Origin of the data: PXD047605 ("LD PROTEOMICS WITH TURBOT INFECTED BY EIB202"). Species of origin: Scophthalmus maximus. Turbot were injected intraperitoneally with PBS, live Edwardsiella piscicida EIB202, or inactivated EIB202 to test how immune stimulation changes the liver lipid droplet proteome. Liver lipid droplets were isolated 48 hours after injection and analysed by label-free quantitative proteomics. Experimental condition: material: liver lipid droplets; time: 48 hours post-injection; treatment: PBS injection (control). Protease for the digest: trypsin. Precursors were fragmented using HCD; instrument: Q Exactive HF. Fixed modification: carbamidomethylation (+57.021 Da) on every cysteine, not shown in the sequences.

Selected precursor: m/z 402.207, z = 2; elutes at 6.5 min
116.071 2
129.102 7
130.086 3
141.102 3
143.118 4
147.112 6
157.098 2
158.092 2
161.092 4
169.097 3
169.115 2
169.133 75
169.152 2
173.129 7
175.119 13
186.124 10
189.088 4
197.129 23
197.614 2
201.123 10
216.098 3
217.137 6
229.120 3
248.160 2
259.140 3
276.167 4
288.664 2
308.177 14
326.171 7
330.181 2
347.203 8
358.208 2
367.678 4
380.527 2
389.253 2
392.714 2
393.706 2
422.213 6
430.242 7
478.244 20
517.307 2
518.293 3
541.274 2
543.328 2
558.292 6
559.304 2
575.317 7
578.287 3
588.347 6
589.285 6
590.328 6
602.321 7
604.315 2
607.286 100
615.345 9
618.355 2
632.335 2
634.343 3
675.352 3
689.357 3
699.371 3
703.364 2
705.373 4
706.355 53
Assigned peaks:
| m/z | ion |
|---|---|
| 158.092 | y1-NH3 |
| 169.133 | a2 |
| 175.119 | y1 |
| 197.129 | b2 |
| 201.123 | internal VE-CO |
| 229.120 | internal VE |
| 259.140 | y2-NH3 |
| 276.167 | y2 |
| 326.171 | b3 |
| 347.203 | y3 |
| 478.244 | y4 |
| 607.286 | y5 |
| 706.355 | y6 |
Match: PVEMATR, probability 0.99
PTMs: none
Monoisotopic mass: 802.4007 Da
Cleavages seen: 6 of 6
Order not shown by the fragments: none